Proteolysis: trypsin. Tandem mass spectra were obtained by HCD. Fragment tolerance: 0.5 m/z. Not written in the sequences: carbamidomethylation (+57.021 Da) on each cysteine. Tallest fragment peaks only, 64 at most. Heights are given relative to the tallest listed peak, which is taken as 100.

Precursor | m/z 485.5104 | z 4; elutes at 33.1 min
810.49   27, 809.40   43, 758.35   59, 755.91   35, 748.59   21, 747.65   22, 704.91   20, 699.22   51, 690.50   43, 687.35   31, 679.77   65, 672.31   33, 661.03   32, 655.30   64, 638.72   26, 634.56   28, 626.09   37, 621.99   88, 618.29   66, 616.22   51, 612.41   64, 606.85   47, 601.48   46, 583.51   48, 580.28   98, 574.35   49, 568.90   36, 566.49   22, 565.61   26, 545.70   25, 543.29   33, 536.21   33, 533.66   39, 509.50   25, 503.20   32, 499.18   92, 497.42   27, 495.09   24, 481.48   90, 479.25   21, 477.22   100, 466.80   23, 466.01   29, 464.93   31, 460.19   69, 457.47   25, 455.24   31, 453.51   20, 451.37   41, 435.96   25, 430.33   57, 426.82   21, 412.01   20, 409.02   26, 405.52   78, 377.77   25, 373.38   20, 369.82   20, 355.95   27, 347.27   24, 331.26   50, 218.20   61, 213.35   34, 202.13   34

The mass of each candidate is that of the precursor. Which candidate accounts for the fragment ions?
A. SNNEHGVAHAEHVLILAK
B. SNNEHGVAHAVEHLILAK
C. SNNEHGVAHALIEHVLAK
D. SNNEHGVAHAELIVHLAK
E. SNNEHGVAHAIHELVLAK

The answer is E.

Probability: 99%
Identified fragments: 218.20 is y2 | 331.26 is y3 | 430.33 is y4 | 543.29 is y5 | 672.31 is y6 | 497.42 is y9++ | 601.48 is y11++ | 679.77 is y13++ | 202.13 is b2 | 369.82 is b7++ | 809.40 is b8 | 509.50 is b10++ | 634.56 is b12++ | 377.77 is y10+++ or b11+++ | 810.49 is b8 iso1